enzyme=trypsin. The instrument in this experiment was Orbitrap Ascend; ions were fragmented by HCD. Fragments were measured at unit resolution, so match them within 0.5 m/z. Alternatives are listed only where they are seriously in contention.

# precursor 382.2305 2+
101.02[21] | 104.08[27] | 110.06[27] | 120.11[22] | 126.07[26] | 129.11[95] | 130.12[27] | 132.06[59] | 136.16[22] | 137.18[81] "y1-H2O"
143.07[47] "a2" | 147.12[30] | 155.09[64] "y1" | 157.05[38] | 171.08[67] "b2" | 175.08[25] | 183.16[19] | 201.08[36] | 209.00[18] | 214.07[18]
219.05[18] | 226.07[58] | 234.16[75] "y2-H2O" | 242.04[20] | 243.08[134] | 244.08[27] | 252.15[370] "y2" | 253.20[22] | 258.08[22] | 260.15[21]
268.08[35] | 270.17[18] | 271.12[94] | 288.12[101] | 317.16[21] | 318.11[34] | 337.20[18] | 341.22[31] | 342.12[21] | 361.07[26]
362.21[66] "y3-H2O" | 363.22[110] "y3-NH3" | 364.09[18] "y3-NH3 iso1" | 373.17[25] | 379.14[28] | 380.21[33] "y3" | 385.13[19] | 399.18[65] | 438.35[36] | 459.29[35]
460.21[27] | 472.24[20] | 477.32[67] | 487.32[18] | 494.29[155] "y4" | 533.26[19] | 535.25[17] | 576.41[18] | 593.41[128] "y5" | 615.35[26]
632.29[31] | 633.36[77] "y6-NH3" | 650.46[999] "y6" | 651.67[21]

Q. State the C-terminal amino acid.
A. K, that is, lysine.

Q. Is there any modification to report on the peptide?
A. Yes, it bears a heavy SILAC label on K7.

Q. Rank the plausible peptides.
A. IGVNQPK(+8.01)
Assignment confidence: very high, 99%

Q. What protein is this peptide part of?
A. T-complex protein 1 subunit beta (CCT2, P78371), residues 224 to 230.

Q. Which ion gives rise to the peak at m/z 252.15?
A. m/z 252.15 represents y2, namely the last 2 residues (PK), charge 1+.